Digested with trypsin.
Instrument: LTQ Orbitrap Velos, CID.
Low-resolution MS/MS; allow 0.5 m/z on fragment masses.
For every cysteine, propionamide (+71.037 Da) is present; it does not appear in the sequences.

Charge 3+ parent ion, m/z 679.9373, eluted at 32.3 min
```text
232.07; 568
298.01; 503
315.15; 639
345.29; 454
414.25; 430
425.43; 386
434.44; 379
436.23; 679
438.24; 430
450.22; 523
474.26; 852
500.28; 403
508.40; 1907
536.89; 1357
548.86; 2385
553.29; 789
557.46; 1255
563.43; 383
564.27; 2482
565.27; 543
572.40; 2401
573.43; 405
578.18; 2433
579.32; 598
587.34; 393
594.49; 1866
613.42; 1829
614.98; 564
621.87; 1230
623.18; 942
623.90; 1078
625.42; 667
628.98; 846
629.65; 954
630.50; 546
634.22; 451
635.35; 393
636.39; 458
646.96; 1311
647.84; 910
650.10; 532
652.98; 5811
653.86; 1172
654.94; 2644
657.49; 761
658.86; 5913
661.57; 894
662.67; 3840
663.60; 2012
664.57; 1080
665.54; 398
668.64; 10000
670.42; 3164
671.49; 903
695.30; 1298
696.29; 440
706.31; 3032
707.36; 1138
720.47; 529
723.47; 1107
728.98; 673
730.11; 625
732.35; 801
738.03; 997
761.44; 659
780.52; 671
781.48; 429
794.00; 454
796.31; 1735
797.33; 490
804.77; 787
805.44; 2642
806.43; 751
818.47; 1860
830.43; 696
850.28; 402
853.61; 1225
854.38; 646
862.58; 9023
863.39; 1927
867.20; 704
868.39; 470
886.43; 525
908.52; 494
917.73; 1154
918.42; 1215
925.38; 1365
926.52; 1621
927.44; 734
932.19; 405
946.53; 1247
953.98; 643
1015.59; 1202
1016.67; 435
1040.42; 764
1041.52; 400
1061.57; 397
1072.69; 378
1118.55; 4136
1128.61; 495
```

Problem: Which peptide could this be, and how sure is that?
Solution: WQDYHHMDETMQM[+15.9949]NR [very strong]

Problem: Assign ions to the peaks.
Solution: 862.58 (y(13)^2), 654.94 (y(10)^2), 564.27 (y(4)), 796.31 (y(6)), 926.52 (y(14)^2), 925.38 (y(7)), 695.30 (y(5)), 557.46 (b(8)^2), 621.87 (b(9)^2), 723.47 (y(11)^2), 738.03 (b(11)^2), 804.77 (y(12)^2), 1040.42 (y(8)), 436.23 (y(3)), 315.15 (b(2)), 565.27 (y(4) iso1), 797.33 (y(6) iso1), 696.29 (y(5) iso1), 850.28 (b(6)-NH3), 1041.52 (y(8) iso1)